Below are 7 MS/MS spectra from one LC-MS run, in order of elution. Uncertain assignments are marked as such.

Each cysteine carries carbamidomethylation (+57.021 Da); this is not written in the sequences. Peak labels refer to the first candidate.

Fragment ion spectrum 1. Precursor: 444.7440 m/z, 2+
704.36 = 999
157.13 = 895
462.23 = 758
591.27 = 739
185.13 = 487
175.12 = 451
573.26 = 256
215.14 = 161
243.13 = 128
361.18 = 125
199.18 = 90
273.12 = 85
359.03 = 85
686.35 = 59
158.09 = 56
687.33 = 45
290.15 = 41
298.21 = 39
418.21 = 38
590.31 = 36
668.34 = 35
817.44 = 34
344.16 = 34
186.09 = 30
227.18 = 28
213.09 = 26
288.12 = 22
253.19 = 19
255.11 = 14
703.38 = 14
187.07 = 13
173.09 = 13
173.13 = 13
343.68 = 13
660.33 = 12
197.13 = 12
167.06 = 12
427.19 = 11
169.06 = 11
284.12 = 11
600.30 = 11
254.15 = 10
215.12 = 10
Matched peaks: no assignments
Peptide matches: not identified

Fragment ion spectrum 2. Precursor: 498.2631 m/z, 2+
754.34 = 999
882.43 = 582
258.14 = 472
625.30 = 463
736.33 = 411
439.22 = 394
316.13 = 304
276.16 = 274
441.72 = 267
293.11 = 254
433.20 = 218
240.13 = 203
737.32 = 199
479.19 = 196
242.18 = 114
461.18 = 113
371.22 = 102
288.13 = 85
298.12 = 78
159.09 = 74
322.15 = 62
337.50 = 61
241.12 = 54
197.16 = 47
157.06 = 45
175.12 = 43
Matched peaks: no assignments
Peptide matches: unidentified

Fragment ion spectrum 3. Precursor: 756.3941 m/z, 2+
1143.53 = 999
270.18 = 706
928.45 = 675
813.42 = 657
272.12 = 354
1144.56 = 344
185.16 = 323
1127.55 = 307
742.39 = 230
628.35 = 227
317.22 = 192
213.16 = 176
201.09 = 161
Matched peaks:
| m/z | ion |
|---|---|
| 185.16 | a2 |
| 213.16 | b2 |
| 270.18 | b3 |
| 742.39 | y7 |
| 813.42 | y8 |
| 928.45 | y9 |
| 1143.53 | y11 |
Peptide matches:
1. IVGVSQDAN[Deamidated]GNPALR - 40%
2. IVGVSQDANGN[Deamidated]PALR - 40%
3. none of these - 20%

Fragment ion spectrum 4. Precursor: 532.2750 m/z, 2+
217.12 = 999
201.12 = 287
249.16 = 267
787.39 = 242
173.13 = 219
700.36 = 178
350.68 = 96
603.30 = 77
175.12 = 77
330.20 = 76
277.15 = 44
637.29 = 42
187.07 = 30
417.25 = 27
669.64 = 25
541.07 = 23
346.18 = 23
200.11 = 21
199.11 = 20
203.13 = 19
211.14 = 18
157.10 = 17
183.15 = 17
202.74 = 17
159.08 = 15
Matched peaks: no assignments
Peptide matches: no confident match

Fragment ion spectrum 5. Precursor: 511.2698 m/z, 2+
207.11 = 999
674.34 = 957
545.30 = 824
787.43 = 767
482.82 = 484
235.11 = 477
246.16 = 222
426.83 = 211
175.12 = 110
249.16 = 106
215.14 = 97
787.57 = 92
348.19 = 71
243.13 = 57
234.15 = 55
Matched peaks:
| m/z | ion |
|---|---|
| 175.12 | y1 |
| 207.11 | a2 |
| 215.14 | int IE-CO |
| 235.11 | b2 |
| 243.13 | int IE |
| 246.16 | y2 |
| 348.19 | b3 |
| 545.30 | y5 |
| 674.34 | y6 |
| 787.43 | y7 |
Peptide matches:
1. AYIEGLEAR - 99%
PTMs: none
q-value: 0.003
Peptide ends: one end was not made by the enzyme

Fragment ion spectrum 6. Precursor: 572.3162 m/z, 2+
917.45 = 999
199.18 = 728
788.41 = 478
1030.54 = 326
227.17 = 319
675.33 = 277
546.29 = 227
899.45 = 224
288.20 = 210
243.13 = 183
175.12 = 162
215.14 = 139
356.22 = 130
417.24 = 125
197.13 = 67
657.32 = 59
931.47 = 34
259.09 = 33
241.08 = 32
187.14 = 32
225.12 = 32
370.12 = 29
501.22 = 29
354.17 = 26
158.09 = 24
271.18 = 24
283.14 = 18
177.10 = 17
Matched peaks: no assignments
Peptide matches: no peptide assigned

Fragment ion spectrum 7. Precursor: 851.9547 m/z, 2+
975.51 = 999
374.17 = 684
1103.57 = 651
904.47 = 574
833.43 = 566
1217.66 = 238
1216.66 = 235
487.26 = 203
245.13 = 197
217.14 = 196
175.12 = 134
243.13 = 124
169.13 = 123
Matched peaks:
| m/z | ion |
|---|---|
| 175.12 | y1 |
| 243.13 | int IE |
| 374.17 | b3 |
| 487.26 | b4 |
| 833.43 | y7 |
| 904.47 | y8 |
| 975.51 | y9 |
| 1103.57 | y10 |
| 1216.66 | y11 |
| 1217.66 | y11 isotope |
Peptide matches:
1. VME[Methyl]LLQAAIED[Methyl]TVSR - 35%
2. VME[Methyl]LLQAAIE[Methyl]DTVSR - 30%
3. none of these - 35%

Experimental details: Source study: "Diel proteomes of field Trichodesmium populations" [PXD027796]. Sample conditions: organism: Trichodesmium; material: colonies of mixed morphology; setting: open ocean surface, subtropical Atlantic; extract: SDS protein extract, tryptic digest. The proteins were cleaved with trypsin. For these measurements the instrument was Q Exactive HF.